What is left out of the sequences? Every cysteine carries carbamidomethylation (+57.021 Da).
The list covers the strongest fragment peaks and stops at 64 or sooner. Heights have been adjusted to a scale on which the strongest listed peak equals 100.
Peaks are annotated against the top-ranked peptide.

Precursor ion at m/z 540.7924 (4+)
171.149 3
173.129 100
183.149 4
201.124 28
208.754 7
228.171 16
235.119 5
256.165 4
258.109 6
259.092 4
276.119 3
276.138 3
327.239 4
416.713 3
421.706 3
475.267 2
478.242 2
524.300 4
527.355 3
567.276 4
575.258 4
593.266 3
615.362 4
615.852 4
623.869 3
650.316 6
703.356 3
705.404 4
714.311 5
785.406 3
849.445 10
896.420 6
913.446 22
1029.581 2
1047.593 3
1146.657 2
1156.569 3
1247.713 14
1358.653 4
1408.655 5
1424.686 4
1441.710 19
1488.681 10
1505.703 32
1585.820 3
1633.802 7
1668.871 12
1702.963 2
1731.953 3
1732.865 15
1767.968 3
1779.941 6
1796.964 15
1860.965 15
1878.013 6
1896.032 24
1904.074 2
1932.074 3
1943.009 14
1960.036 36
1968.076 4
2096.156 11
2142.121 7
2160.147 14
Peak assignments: 276.12 y2 | 567.28 y4 | 714.31 y5 | 421.71 y6++ | 913.45 y7 | 1156.57 y9 | 1408.66 y11 | 1505.70 y12 | 1633.80 y13 | 1732.87 y14 | 1860.97 y15 | 1960.04 y16 | 201.12 b2 | 527.36 b5 | 1247.71 b11 | 258.11 y2-H2O | 259.09 y2-NH3 | 650.32 y5-CH4SO | 849.45 y7-CH4SO | 896.42 y7-NH3 | 1441.71 y12-CH4SO | 1488.68 y12-NH3 | 1668.87 y14-CH4SO | 1796.96 y15-CH4SO | 1896.03 y16-CH4SO | 1943.01 y16-NH3 | 615.85 b11-NH3++ | 173.13 a2 | 2160.15 parent | 228.17 VK internal | 235.12 PH internal | 276.14 KM(ox) internal | 327.24 VVK internal | 475.27 AKM(ox)K internal | 478.24 KPHD internal | 593.27 PHDKD internal
Peptide: TVVKVKPHDKDAKM(ox)KYQE (firm, 99%)
Molecular formula: C95H158N26O29S
Calculated monoisotopic mass: 2159.1409 Da
Error: -0.2 ppm
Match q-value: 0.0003
From protein: Serine/threonine-protein phosphatase 5 (PPP5C, P53041)

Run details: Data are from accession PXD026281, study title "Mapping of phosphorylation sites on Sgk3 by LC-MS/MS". Sample organism: Homo sapiens. Recorded for this sample: strain: HEK 293T cells (expression host); material: purified recombinant Sgk3 protein; extract: GluC digest. Protein digestion was performed with Glu-C. Spectrometer: Q Exactive. Fragments with a clear isotope pattern were recalculated as singly charged ions.